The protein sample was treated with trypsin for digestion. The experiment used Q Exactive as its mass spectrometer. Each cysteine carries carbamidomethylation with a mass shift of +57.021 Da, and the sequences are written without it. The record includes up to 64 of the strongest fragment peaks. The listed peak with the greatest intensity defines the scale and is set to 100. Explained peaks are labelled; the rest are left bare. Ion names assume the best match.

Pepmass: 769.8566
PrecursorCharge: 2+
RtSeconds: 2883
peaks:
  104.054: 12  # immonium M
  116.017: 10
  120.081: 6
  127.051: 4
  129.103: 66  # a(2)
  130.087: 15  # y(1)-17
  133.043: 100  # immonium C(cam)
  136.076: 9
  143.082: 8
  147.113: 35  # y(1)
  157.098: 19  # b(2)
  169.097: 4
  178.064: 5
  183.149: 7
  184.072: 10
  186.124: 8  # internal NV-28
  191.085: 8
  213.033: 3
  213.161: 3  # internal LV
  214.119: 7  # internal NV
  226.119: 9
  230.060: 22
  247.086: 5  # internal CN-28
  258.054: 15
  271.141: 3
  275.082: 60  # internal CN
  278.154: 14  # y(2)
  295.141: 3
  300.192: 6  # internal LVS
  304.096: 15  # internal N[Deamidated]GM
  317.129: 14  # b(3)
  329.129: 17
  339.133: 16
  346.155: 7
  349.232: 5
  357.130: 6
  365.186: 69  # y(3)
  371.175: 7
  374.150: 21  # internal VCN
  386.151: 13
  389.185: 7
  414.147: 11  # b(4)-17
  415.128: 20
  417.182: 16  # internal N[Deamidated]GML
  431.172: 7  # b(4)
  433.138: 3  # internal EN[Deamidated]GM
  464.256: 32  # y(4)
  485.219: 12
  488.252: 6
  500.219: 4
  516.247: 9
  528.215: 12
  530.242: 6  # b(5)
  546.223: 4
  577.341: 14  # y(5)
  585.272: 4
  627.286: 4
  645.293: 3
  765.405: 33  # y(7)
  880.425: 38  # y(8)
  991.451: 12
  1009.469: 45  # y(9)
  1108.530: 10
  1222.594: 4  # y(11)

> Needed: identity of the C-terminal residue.
It is lysine (K).

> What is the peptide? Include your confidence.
{"GVCNVEN[Deamidated]GMLVSMK": 0.99}

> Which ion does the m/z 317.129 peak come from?
m/z 317.129 is identified as b(3), representing the first 3 residues (GVC), charge 1+.

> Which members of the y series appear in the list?
y1, y2, y3, y4, y5, y7, y8, y9 and y11.

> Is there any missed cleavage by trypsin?
Zero missed sites.